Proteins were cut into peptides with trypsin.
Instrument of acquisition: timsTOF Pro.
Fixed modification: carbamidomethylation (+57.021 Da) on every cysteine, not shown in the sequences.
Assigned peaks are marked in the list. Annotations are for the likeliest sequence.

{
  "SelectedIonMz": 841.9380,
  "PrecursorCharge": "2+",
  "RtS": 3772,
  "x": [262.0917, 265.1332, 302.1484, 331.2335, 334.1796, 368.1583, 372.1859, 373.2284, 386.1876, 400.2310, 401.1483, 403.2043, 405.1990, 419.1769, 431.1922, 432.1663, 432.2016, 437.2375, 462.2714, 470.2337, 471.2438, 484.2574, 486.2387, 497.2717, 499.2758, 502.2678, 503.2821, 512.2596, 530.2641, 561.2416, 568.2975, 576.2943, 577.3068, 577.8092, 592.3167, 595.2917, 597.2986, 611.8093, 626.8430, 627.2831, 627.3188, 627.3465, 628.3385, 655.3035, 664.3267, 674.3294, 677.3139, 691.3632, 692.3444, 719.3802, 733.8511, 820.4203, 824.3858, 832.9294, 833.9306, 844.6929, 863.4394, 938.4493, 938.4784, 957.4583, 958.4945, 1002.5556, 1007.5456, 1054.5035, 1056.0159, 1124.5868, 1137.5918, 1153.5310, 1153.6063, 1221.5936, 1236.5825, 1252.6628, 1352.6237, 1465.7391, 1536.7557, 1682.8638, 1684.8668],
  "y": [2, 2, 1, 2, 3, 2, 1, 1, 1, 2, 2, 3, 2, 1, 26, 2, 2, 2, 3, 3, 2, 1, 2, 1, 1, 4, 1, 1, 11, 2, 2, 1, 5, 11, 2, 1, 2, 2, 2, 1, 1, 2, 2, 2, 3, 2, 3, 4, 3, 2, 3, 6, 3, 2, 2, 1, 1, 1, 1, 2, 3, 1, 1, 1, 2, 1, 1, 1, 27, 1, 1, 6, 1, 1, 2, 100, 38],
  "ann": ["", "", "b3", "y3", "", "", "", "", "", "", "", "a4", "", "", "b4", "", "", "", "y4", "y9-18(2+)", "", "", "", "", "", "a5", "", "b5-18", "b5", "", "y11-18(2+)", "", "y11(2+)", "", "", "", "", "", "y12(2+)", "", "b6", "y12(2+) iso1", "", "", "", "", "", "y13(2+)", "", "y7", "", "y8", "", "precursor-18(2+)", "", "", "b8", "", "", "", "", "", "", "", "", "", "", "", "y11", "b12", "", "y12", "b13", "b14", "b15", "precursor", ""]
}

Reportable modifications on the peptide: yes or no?
The answer is no.

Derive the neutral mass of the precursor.
1681.861 Da. Working: subtract the proton mass 1.00728 from the m/z, then multiply by 2.

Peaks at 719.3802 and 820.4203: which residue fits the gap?
The gap equals 101.0401 and corresponds to threonine (T), which has a residue mass of 101.0477.

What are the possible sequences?
1) MGIEVPVHTGAEMLAK - 0.99

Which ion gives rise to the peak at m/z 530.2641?
The annotation at m/z 530.2641 is b5, which stands for the first 5 residues (MGIEV), charge 1+.

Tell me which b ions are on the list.
b3, b4, b5, b6, b8, b12, b13, b14 and b15.

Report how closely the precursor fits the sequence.
Calculated m/z: 841.9339; error: +4.9 ppm.

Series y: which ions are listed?
y3, y4, y7, y8, y11, y12 and y13.